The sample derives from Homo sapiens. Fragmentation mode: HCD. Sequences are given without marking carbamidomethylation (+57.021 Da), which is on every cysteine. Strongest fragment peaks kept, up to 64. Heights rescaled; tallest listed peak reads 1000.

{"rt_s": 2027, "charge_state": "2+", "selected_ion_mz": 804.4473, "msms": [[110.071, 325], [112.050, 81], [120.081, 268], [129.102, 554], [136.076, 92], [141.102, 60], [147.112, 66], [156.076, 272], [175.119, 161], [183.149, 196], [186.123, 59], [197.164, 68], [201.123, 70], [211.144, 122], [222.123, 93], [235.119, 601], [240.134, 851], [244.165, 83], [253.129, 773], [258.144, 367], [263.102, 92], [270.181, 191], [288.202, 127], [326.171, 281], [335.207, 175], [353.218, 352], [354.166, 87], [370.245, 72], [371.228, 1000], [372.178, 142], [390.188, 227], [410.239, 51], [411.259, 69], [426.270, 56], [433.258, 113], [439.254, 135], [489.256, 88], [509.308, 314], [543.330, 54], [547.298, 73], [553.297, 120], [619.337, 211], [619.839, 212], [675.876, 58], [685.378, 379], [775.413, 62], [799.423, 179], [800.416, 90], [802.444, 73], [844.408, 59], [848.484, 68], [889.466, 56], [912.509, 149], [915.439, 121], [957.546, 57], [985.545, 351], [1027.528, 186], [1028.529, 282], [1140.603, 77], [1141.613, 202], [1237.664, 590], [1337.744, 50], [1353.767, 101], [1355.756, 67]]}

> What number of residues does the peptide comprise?
14 residues in total.

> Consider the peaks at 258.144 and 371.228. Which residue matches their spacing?
Observed difference: 113.084. Matching residue: leucine or isoleucine (L/I). Residue mass: 113.084.

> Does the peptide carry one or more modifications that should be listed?
No, none to report.

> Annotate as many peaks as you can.
156.08 is y1 +H, 253.13 is y2 +P, 390.19 is y3 +H, 489.26 is y4 +V, 685.38 is y6 +PV, 799.42 is y7 +N, 912.51 is y8 +I, 1027.53 is y9 +D, 1140.60 is y10 +L, 1237.66 is y11 +P, 619.34 is y11 2+, 675.88 is y12 2+ +L, 258.14 is b2 +EK, 371.23 is b3 +L, 1355.76 is b12, 235.12 is y2-H2O, 372.18 is y3-H2O, 240.13 is b2-H2O, 353.22 is b3-H2O, 1337.74 is b12-H2O, 183.15 is internal LP-CO, 211.14 is internal LP, 326.17 is internal PLD, 410.24 is internal NPVV, 433.26 is internal PVVH, 439.25 is internal LPLD, 553.30 is internal PLDIN, 110.07 is Imm-H, 619.84 is y11 2+ 13C

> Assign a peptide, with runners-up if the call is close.
EKLPLDINPVVHPH (firm)

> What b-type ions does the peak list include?
b2, b3 and b12.

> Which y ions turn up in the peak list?
y1, y2, y3, y4, y6, y7, y8, y9, y10, y11 and y12.

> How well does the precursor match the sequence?
The calculated value is m/z 804.4488, and the resulting error is -1.9 ppm.

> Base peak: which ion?
The annotation at m/z 371.228 is b3, which stands for the first 3 residues (EKL), charge 1+.